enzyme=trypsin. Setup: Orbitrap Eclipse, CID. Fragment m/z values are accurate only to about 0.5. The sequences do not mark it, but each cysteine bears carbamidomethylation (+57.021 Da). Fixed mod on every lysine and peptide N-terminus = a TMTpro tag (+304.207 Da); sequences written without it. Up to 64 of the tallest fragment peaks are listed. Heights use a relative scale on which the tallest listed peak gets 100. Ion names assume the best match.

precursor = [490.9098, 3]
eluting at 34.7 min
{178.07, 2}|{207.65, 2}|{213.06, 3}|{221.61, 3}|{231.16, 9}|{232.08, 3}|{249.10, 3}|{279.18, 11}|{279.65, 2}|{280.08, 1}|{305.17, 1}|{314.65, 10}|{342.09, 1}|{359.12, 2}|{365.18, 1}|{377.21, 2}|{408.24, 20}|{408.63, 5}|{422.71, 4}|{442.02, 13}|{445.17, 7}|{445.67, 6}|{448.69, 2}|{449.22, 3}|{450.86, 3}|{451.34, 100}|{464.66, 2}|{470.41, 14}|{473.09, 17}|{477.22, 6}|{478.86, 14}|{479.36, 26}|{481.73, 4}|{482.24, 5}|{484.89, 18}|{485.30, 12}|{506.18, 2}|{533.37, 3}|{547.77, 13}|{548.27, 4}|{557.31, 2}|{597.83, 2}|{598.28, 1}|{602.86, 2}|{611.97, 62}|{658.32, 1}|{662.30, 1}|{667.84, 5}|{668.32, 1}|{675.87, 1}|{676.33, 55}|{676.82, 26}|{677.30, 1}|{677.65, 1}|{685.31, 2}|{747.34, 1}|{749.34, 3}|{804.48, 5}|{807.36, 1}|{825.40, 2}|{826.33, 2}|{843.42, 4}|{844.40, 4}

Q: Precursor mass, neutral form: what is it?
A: Using (m/z − 1.00728) × 3, the mass is 1469.708 Da.

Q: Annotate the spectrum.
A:
249.10 y(2) +ET
843.42 y(7)
221.61 b(1)^2+ +H
279.18 b(2)^2+ +D
844.40 b(5) +ATD
547.77 b(7)^2+ +HL
611.97 b(8)^2+ +Q
408.24 b(8)^3+
676.33 b(9)^2+ +E
451.34 b(9)^3+
231.16 y(2)-H2O
359.12 y(3)-H2O
473.09 y(4)-NH3
314.65 b(3)^2+ or y(5)^2+
484.89 prec-H2O^3+

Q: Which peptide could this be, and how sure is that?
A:
#1 HDATDHLQET (0.99)

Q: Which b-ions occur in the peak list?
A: b1, b2, b5, b7, b8 and b9.

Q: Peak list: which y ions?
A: y2 and y7.

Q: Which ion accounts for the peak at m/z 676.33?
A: The ion b(9)^2+ accounts for m/z 676.33: the first 9 residues (HDATDHLQE), charge 2+.